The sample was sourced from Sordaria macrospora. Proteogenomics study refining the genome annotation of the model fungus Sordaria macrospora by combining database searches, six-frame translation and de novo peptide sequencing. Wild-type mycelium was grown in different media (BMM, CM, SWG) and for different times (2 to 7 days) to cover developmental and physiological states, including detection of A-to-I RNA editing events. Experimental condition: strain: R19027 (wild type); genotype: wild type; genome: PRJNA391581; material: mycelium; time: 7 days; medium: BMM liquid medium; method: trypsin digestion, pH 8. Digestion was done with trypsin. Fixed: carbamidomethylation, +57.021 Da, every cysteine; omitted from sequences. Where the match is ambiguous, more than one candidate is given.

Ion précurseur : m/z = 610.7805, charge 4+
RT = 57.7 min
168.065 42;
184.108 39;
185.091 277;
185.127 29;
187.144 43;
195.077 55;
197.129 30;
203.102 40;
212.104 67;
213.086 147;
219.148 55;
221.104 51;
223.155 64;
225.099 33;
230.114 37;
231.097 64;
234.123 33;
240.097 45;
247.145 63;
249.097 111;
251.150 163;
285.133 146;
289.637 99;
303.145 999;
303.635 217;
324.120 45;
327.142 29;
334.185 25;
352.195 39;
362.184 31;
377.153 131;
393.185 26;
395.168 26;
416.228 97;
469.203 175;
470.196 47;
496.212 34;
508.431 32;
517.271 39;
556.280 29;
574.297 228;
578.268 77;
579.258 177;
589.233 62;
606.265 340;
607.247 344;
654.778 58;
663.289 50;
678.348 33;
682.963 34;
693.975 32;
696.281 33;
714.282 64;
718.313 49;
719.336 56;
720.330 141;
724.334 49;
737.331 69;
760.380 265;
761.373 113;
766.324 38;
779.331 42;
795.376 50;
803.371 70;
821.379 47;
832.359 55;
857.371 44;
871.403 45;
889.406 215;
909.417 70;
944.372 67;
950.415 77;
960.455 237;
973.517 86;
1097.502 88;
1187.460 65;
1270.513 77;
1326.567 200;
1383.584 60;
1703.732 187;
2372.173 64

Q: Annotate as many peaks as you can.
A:
| m/z | ion |
|---|---|
| 303.145 | y(2) |
| 416.228 | y(3) |
| 517.271 | y(4) |
| 574.297 | y(5) |
| 760.380 | y(6) |
| 889.406 | y(7) |
| 960.455 | y(8) |
| 1097.502 | y(9) |
| 1326.567 | y(11) |
| 737.331 | y(12) 2+ |
| 1703.732 | y(14) |
| 230.114 | b(2) |
| 285.133 | y(2)-H2O |
| 556.280 | y(5)-H2O |
| 871.403 | y(7)-H2O |
| 212.104 | b(2)-H2O |
| 213.086 | b(2)-NH3 |
| 469.203 | b(4)-H2O |
| 470.196 | b(4)-NH3 |
| 607.247 | b(5)-NH3 |
| 303.635 | b(5)-H2O 2+ |
| 719.336 | b(6)-H2O |
| 720.330 | b(6)-NH3 |
| 821.379 | b(7)-NH3 |
| 950.415 | b(8)-NH3 |
| 663.289 | b(11)-H2O 2+ |
| 832.359 | b(14)-NH3 2+ |
| 606.265 | precursor-H2O 4+ |
| 203.102 | int. TE-CO |
| 223.155 | int. HL-CO |
| 231.097 | int. TE |
| 251.150 | int. HL |
| 334.185 | int. HLT-H2O |
| 352.195 | int. HLT |
| 395.168 | int. EQH |
| 496.212 | int. TEQH |

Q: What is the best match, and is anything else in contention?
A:
- QTEQHLTEFNDHAEWGTLHF (very strong)

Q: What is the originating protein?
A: Glutaminase A (SMACR_02525, A0A8S8ZQD4), residues 201 to 220.